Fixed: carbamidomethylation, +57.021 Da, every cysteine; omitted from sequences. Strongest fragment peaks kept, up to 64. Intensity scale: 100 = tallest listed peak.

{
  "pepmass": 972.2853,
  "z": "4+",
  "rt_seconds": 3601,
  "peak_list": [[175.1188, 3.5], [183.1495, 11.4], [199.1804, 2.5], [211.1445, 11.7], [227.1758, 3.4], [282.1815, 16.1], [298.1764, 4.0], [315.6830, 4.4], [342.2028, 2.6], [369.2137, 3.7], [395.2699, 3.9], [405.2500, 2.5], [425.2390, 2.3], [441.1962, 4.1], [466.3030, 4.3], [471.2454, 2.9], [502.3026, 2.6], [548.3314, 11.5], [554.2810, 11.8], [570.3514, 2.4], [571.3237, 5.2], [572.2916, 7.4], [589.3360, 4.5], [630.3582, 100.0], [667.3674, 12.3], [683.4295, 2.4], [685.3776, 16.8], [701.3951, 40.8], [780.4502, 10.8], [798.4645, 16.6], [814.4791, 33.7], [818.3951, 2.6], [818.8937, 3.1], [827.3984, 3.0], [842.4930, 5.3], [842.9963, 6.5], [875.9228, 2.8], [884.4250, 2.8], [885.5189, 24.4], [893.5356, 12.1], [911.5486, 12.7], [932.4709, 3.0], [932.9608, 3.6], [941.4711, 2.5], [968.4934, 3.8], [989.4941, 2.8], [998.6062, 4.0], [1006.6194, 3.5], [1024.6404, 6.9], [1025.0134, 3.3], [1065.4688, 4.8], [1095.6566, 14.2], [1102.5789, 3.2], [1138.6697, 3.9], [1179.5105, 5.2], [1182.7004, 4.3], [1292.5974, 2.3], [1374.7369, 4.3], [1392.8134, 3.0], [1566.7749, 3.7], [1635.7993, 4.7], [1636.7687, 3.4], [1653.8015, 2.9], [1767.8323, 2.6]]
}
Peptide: IDLETILLLNPALDSAEHPM(ox)PPPPLSPLALAPSSAIR
Certainty: 98%
Mods: oxidation on M20
Calculated monoisotopic mass: 3885.0962 Da
Backbone bonds with an ion: 18 of 36
Taxon: Homo sapiens
Precursor neutral mass: 3885.112 Da
Matched peaks:
175.1188 y1
183.1495 internal PL-CO
199.1804 internal IL-CO
211.1445 internal PL
227.1758 internal IL
282.1815 internal PAL
298.1764 internal PLS
315.6830 y6^2
342.2028 b3
369.2137 internal SPLA
405.2500 internal PPPL
466.3030 internal PLALA
471.2454 b4
502.3026 internal PPPPL
548.3314 y11^2
554.2810 b5-H2O
572.2916 b5
589.3360 internal PPPPLS
630.3582 y6
667.3674 b6-H2O
685.3776 b6
701.3951 y7
780.4502 b7-H2O
798.4645 b7
814.4791 y8
842.4930 y17^2
842.9963 y17^2 M+1
885.5189 y9
893.5356 b8-H2O
911.5486 b8
998.6062 y10
1006.6194 b9-H2O
1024.6404 b9
1095.6566 y11
1138.6697 b10
1182.7004 y12
1374.7369 y27^2
1392.8134 y14

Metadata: Derived from Homo sapiens. Proteolysis: trypsin. Ions fragmented via HCD.